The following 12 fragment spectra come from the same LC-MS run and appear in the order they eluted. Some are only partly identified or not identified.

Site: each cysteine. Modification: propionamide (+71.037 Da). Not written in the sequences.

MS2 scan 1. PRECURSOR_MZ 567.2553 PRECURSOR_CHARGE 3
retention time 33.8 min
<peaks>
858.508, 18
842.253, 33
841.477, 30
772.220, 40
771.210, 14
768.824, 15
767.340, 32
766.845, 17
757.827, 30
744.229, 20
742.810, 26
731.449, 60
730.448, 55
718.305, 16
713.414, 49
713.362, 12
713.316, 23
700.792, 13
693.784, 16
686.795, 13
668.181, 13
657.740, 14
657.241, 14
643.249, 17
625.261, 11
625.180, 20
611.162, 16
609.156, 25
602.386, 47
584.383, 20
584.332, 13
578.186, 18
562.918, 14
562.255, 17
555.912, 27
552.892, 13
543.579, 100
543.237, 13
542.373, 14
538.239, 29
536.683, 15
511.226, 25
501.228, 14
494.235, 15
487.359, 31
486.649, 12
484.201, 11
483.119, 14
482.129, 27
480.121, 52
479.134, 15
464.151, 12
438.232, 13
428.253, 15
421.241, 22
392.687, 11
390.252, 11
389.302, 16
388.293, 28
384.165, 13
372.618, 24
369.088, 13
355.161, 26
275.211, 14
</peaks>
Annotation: [(275.211, "y2"), (355.161, "int PGAE"), (388.293, "y3"), (421.241, "y7-NH3 2+"), (487.359, "y4"), (511.226, "y13 3+"), (543.579, "y14 3+"), (584.383, "y5-H2O"), (602.386, "y5"), (693.784, "y11-NH3 2+"), (713.414, "y6-NH3"), (730.448, "y6"), (757.827, "y13-NH3 2+"), (768.824, "b14-NH3 2+"), (771.210, "b7"), (841.477, "y7-NH3"), (842.253, "b8"), (858.508, "y7")]
Top hit: APGAEEYAQQDVLKK with an iron(III) ion in place of three protons (+52.911 Da); the site is not settled, 0.90
From protein: 2',3'-cyclic-nucleotide 3'-phosphodiesterase (CNP, P09543)

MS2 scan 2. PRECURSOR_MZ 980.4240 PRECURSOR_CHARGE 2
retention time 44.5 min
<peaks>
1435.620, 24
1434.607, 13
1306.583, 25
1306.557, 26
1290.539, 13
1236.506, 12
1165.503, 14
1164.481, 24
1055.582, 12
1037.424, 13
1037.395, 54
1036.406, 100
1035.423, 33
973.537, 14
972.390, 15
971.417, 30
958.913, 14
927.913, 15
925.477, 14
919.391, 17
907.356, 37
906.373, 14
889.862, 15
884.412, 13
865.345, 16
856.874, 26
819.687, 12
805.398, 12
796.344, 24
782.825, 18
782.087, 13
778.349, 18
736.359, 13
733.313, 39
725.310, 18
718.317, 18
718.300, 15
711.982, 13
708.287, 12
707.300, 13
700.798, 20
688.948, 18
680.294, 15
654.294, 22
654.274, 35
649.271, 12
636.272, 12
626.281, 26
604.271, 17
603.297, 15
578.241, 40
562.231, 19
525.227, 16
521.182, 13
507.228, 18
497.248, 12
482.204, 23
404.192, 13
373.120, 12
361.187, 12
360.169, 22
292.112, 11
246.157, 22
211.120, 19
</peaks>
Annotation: [(246.157, "y2"), (361.187, "y3"), (507.228, "b4-H2O"), (525.227, "b4"), (604.271, "y5"), (626.281, "a5"), (636.272, "b5-H2O"), (654.274, "b5"), (707.300, "b6-H2O"), (718.317, "y12 2+"), (725.310, "b6"), (733.313, "y6"), (778.349, "b7-H2O"), (782.825, "y13 2+"), (796.344, "b7"), (907.356, "y7"), (971.417, "p-H2O 2+"), (1036.406, "y8"), (1164.481, "y9"), (1306.557, "y11"), (1435.620, "y12")]
Top hit: FTFEEAAKECEN(+0.98)QDAR, 0.50 / FTFEEAAKECENQ(+0.98)DAR, 0.45
From protein: Versican core protein (VCAN, P13611)

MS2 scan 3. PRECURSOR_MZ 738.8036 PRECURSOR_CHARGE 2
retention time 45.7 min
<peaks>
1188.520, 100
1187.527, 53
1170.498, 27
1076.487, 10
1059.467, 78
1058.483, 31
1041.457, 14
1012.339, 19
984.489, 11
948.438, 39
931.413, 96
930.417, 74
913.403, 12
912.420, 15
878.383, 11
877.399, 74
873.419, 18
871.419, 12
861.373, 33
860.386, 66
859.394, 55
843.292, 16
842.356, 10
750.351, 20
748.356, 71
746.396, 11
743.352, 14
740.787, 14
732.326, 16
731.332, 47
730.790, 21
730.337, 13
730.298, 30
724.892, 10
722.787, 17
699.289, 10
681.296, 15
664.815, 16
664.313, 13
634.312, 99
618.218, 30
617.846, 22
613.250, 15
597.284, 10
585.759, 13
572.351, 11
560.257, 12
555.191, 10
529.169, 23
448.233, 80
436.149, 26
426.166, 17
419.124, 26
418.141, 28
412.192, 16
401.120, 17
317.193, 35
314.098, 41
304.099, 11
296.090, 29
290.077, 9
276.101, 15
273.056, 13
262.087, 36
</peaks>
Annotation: none
Top hit: not identified

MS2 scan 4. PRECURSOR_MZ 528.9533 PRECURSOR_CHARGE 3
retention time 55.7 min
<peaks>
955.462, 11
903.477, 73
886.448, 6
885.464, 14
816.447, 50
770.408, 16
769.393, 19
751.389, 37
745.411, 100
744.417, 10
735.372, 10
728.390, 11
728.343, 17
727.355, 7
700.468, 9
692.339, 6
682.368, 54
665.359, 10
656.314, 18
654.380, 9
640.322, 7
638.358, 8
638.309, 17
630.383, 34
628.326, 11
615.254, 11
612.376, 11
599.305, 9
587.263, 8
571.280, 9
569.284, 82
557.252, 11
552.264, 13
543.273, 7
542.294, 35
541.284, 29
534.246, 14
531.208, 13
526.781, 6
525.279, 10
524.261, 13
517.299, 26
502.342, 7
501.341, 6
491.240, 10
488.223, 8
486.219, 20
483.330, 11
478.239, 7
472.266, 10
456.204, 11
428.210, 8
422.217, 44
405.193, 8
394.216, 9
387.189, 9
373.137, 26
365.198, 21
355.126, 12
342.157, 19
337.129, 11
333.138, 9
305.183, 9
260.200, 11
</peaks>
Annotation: [(260.200, "y2"), (342.157, "int HGF"), (365.198, "b3"), (373.137, "int DQ(+0.98)Q"), (387.189, "int LSAD"), (405.193, "b4-NH3"), (422.217, "b4"), (478.239, "b9 2+"), (483.330, "y4-H2O"), (486.219, "int DQ(+0.98)QL"), (501.341, "y4"), (534.246, "b10-NH3 2+"), (552.264, "b5-NH3"), (569.284, "b5"), (630.383, "y5"), (682.368, "b6"), (728.390, "y6-NH3"), (745.411, "y6"), (751.389, "b7-H2O"), (769.393, "b7"), (816.447, "y7"), (885.464, "y8-H2O"), (886.448, "y8-NH3"), (903.477, "y8"), (955.462, "b9")]
Top hit: INHGFLSADQ(+0.98)QLIK, 0.98
PTMs: deamidation on Q10 | Molecular formula: C71H113N19O22 | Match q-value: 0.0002 | From protein: Collagen alpha-1(XXV) chain (COL25A1, Q9BXS0)

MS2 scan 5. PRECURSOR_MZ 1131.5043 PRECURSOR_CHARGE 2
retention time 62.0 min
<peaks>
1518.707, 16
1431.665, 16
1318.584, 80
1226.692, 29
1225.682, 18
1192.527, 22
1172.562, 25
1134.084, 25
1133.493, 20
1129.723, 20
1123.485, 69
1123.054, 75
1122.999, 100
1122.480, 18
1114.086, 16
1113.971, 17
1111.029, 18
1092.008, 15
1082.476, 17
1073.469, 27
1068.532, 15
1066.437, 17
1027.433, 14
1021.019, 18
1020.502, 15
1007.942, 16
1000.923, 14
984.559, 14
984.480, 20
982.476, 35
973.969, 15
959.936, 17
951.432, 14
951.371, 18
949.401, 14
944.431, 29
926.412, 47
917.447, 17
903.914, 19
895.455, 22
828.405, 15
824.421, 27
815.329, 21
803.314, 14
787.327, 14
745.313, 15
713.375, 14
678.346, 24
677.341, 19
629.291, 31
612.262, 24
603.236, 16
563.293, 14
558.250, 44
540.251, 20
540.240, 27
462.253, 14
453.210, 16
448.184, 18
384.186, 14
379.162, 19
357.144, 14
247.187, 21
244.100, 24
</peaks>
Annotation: none
Top hit: none found

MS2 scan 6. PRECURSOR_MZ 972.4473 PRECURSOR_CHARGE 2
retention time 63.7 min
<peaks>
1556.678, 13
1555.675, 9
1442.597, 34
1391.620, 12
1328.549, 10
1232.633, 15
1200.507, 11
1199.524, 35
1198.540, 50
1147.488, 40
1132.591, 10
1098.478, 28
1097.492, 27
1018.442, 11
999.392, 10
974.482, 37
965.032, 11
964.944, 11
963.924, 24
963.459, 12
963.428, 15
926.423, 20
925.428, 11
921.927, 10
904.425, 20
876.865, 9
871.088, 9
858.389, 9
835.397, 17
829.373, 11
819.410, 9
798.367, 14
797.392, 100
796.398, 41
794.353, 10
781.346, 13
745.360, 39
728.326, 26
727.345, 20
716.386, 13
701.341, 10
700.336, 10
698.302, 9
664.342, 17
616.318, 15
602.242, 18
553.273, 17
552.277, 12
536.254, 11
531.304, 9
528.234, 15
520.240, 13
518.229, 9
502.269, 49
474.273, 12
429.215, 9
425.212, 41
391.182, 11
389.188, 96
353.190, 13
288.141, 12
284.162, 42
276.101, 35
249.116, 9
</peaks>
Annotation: [(276.101, "b2"), (288.141, "int CL"), (389.188, "b3"), (474.273, "a4"), (502.269, "b4"), (536.254, "int PFQY"), (616.318, "b5"), (664.342, "int PFQYK"), (700.336, "y5"), (727.345, "b6-H2O"), (728.326, "b6-NH3"), (745.360, "b6"), (797.392, "y6"), (829.373, "b7-NH3"), (921.927, "y15 2+"), (926.423, "y7"), (963.428, "p-H2O 2+"), (963.924, "p-NH3 2+"), (1018.442, "b9"), (1098.478, "y9"), (1147.488, "b10"), (1199.524, "y10"), (1328.549, "y11"), (1391.620, "b12"), (1442.597, "y12"), (1555.675, "y13"), (1556.678, "y13 isotope")]
Top hit: TCLLNETGDEPFQYKN(+0.98), 0.99
PTMs: deamidation on N16 | Molecular formula: C84H126N20O31S | From protein: Glutamine synthetase (GLUL, P15104)

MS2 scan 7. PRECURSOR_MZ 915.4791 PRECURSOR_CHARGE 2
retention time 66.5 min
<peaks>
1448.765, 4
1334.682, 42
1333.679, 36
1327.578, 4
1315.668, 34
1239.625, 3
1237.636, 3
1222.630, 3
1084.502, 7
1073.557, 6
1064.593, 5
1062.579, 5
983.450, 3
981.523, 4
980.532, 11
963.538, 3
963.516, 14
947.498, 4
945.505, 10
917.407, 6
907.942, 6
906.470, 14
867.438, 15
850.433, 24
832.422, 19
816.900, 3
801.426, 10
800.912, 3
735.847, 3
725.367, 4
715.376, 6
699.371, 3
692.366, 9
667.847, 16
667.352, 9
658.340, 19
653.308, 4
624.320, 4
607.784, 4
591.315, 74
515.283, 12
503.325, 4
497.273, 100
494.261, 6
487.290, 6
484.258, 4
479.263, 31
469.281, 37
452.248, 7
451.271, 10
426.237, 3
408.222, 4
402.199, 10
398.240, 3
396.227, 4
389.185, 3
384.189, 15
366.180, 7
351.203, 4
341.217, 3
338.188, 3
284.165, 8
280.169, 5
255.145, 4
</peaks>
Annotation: [(366.180, "b5-H2O"), (384.189, "b5"), (469.281, "a6"), (479.263, "b6-H2O"), (484.258, "int LPCV"), (494.261, "y4"), (497.273, "b6"), (591.315, "y5"), (658.340, "y12-H2O 2+"), (667.352, "y12 2+"), (692.366, "y6"), (715.376, "y13-NH3 2+"), (800.912, "y15-H2O 2+"), (801.426, "y15-NH3 2+"), (832.422, "y8-H2O"), (850.433, "y8"), (867.438, "b9"), (906.470, "p-H2O 2+"), (945.505, "y9-H2O"), (963.516, "y9"), (980.532, "b10"), (1062.579, "y10"), (1239.625, "b13"), (1315.668, "y12-H2O"), (1333.679, "y12"), (1334.682, "y12 isotope")]
Top hit: GAT(-18.01)ATLPCVLGTTPPSYK, 0.20 / GATAT(-18.01)LPCVLGTTPPSYK, 0.20 / anything else, 0.60

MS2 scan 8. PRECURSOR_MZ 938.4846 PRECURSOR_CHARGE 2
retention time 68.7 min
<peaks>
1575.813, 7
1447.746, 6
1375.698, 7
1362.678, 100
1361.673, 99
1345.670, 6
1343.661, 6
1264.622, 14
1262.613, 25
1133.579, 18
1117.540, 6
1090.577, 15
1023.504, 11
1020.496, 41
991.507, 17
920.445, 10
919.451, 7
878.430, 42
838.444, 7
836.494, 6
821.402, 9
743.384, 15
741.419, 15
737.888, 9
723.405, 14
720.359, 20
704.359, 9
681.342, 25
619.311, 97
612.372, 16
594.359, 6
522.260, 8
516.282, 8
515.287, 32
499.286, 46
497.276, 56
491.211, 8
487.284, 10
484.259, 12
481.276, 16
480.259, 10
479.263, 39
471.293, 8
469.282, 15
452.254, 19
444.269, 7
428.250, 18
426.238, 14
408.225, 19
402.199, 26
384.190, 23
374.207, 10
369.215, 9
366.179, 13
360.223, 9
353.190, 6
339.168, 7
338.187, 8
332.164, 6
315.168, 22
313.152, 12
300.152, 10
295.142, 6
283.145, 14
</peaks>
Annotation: [(283.145, "b4-H2O"), (374.207, "a5"), (384.190, "b5-H2O"), (402.199, "b5"), (484.259, "int LPCV"), (497.276, "b6-H2O"), (515.287, "b6"), (522.260, "y4"), (619.311, "y5"), (681.342, "y12 2+"), (720.359, "y6"), (737.888, "y13 2+"), (821.402, "y7"), (878.430, "y8"), (991.507, "y9"), (1090.577, "y10"), (1264.622, "y11"), (1343.661, "y12-H2O"), (1361.673, "y12"), (1362.678, "y12 isotope"), (1575.813, "y14")]
Top hit: GATATLPCVLGTTPPS(+27.99)YK, 0.85 / anything else, 0.15
PTMs: formylation on S16 | Molecular formula: C83H134N20O27S | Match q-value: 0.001 | From protein: Hyaluronan and proteoglycan link protein 2 (HAPLN2, Q9GZV7)

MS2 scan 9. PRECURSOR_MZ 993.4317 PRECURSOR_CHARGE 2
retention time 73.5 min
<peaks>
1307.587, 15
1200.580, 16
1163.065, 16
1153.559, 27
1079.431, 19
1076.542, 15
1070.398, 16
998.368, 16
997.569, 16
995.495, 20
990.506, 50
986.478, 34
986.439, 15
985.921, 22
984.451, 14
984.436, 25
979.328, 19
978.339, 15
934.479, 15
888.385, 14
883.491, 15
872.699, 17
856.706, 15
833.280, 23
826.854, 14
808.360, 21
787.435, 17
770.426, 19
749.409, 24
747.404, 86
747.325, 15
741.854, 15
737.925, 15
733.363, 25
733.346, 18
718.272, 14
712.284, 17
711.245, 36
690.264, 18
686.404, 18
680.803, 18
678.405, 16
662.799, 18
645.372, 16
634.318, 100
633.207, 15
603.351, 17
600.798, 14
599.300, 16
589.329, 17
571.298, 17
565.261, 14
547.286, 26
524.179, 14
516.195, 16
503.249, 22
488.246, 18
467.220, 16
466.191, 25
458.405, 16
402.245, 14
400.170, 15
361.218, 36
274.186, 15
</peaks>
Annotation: [(274.186, "y2"), (361.218, "y3"), (547.286, "y5"), (634.318, "y6"), (690.264, "a6"), (718.272, "b6"), (747.404, "y7"), (833.280, "b7"), (978.339, "b8-H2O"), (979.328, "b8-NH3"), (984.436, "p-H2O 2+"), (990.506, "y9"), (1153.559, "y10")]
Top hit: NGFD(-18.01)QCDYGWLSDASVR, 0.50 / NGFDQCD(-18.01)YGWLSDASVR, 0.35 / anything else, 0.15
From protein: Versican core protein (VCAN, P13611)

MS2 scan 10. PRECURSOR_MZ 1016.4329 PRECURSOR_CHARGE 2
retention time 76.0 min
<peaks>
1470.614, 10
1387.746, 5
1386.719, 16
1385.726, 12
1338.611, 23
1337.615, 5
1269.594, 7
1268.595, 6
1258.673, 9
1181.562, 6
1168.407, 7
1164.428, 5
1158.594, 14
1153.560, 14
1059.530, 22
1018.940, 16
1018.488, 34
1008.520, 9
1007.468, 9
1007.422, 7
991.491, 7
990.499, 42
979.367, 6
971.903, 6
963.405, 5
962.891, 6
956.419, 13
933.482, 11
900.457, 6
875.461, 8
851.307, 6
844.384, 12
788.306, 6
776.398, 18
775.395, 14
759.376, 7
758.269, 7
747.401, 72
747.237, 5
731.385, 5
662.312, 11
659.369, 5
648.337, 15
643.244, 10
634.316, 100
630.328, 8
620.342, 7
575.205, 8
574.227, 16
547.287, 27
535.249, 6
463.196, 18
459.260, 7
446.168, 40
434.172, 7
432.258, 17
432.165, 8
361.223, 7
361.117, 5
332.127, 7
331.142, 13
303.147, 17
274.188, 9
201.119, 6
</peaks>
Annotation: [(274.188, "y2"), (361.223, "y3"), (432.258, "y4"), (547.287, "y5"), (634.316, "y6"), (747.237, "b6-NH3"), (747.401, "y7"), (933.482, "y8"), (990.499, "y9"), (1007.422, "p-H2O 2+"), (1153.560, "y10"), (1268.595, "y11"), (1269.594, "y11 isotope")]
Top hit: (+27.99)-NGFDQCDYGWLSDASVR, 0.80 / anything else, 0.20

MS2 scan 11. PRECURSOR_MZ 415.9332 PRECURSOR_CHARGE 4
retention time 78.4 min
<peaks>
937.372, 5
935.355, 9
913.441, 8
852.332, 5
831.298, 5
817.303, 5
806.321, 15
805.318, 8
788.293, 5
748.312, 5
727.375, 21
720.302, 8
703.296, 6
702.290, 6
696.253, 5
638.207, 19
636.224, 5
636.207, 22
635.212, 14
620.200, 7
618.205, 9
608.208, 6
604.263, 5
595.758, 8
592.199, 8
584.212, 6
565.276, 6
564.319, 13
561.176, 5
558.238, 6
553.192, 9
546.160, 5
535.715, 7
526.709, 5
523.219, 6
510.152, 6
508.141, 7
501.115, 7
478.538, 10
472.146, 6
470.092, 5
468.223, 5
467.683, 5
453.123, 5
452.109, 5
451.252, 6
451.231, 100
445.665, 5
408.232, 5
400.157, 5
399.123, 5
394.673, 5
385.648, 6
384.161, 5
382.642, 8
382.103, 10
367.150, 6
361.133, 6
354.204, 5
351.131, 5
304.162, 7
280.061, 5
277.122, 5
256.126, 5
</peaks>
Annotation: [(304.162, "y2"), (451.231, "y3"), (564.319, "y4"), (635.212, "b7"), (727.375, "y5"), (805.318, "b9"), (913.441, "y7")]
Top hit: LGGPEAGLGEYLFER, carrying an iron(III) ion in place of three protons (+52.911 Da) at an undetermined site, 0.90
From protein: Ferritin light chain (FTL, P02792)

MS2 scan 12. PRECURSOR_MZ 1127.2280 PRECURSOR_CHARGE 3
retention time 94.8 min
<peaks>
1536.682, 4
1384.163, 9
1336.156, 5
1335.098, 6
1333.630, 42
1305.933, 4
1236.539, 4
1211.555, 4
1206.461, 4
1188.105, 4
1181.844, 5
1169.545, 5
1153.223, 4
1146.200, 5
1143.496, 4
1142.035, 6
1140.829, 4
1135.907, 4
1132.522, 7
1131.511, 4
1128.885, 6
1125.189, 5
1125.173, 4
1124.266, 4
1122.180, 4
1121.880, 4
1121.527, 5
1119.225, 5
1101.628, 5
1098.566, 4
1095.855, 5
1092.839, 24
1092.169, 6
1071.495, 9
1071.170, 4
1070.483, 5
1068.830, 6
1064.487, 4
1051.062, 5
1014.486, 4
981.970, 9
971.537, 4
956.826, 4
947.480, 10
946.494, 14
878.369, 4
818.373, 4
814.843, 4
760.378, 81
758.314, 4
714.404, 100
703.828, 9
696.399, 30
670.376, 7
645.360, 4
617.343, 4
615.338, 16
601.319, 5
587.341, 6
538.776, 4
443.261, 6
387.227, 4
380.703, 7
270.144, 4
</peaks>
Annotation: [(270.144, "int PAT"), (387.227, "b4"), (587.341, "a6"), (615.338, "b6"), (696.399, "b7-H2O"), (714.404, "b7"), (760.378, "y7"), (946.494, "y9"), (981.970, "y19 2+"), (1098.566, "b11"), (1121.527, "p-NH3 3+"), (1132.522, "y22-H2O 2+"), (1333.630, "y26 2+")]
Top hit: ATLTDLVPGTEYGVGISAVMN(+0.98)SQQSVPATMNAR, 0.40 / ATLTDLVPGTEYGVGISAVMNSQQ(+0.98)SVPATMNAR, 0.10 / ATLTDLVPGTEYGVGISAVMNSQ(+0.98)QSVPATMNAR, 0.05 / anything else, 0.45

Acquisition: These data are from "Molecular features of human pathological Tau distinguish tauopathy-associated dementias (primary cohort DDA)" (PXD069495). Origin (species): Homo sapiens. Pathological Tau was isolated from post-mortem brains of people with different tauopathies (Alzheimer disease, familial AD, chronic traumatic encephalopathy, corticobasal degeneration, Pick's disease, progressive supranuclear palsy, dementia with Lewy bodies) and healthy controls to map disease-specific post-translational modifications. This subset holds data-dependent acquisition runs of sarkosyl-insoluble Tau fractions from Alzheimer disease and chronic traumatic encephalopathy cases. Sample conditions: material: cerebral cortex; clinical group: Alzheimer disease; extract: sarkosyl-insoluble fraction. enzyme=trypsin. Instrument for these spectra: timsTOF Pro.